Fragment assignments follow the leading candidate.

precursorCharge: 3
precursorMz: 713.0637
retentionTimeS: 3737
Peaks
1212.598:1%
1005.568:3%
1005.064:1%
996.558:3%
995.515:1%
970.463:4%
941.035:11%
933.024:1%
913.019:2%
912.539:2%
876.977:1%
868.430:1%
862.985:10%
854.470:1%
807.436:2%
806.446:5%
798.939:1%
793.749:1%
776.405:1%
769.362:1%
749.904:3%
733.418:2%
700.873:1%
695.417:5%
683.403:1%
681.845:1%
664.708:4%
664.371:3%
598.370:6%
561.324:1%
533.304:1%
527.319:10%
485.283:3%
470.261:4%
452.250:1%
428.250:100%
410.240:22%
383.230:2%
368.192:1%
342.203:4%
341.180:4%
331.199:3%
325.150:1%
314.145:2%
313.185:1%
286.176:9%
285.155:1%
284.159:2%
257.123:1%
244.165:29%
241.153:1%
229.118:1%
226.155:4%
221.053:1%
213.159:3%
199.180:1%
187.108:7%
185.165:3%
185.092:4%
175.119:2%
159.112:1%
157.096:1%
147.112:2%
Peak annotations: 147.112 is y1 +K, 561.324 is y9^2, 749.904 is y12^2 +VYD, 806.446 is y13^2 +L, 862.985 is y14^2 +I, 941.035 is y16^2 +GV, 1005.064 is y17^2 +Q, 257.123 is b3 +GAQ, 314.145 is b4 +G, 854.470 is y14-NH3^2, 996.558 is y17-NH3^2, 1005.568 is y17^2 iso1
Peptide matches:
#1 GAQGVILVYDVTRRDTFVK [good, 90%]
Precursor error: +0.1 ppm; Share of listed intensity explained: 13%; Backbone bonds with an ion: 8 of 18; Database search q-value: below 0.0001; Protein: Ras-related protein Rab-18 (RAB18, Q9NP72); Precursor neutral mass: 2136.169 Da; Residues the ladder does not order: G1-A2, V8-D10, V11-V18

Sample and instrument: Organism of origin: Homo sapiens. Experimental condition: strain: HEK293; material: cell lysate; extract: GFP-Trap affinity pull-down. Enzyme: trypsin. Acquisition details: instrument Q Exactive HF-X, fragmentation HCD.